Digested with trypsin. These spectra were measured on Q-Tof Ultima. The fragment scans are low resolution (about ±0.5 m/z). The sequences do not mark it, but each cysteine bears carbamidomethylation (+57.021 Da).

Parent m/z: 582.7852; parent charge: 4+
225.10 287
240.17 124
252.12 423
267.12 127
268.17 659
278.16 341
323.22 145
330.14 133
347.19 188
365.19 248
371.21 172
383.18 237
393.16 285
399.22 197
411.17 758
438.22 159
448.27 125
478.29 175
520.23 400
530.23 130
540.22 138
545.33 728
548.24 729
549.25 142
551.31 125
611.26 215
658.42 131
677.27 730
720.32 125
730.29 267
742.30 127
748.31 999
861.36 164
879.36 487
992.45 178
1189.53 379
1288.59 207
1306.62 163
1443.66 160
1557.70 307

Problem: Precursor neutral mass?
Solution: 2327.112 Da, calculated as (m/z − 1.00728) × 4.

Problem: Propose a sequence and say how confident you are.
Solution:
1) HSGEHEAMLQSVHNILPGLMK (99%)

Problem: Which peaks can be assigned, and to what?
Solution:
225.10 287 b2
240.17 124 unknown
252.12 423 unknown
267.12 127 unknown
268.17 659 unknown
278.16 341 y2
323.22 145 unknown
330.14 133 b6-H2O++ or y6++
347.19 188 unknown
365.19 248 unknown
371.21 172 unknown
383.18 237 a4
393.16 285 b4-H2O
399.22 197 unknown
411.17 758 b4
438.22 159 unknown
448.27 125 y4
478.29 175 y13-H2O+++ or y13-NH3+++
520.23 400 b14+++ or a5
530.23 130 b5-H2O
540.22 138 unknown
545.33 728 y5
548.24 729 b5
549.25 142 b5 isotope
551.31 125 unknown
611.26 215 unknown
658.42 131 y6
677.27 730 b6
720.32 125 a7
730.29 267 b7-H2O
742.30 127 unknown
748.31 999 b7
861.36 164 b8-H2O
879.36 487 b8
992.45 178 b9
1189.53 379 b11-H2O
1288.59 207 b12-H2O
1306.62 163 b12
1443.66 160 b13
1557.70 307 b14